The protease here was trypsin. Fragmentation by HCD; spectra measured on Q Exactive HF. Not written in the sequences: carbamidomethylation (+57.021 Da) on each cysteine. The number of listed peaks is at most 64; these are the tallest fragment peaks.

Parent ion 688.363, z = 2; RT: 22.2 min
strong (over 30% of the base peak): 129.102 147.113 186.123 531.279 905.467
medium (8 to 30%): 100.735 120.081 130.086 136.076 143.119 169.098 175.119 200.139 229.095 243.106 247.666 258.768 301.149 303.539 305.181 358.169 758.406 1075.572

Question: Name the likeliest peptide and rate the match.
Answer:
1) GKDGIFNIPESAK (99%)

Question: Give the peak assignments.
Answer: imm(F) (120.081), y(1)-H2O (129.102), y(1)-NH3 (130.086), y(1) (147.113), b(2)-NH3 (169.098), b(2) (186.123), y(2)-H2O (200.139), b(3) (301.149), y(3) (305.181), b(4) (358.169), y(5) (531.279), y(7) (758.406), y(8) (905.467), y(10) (1075.572)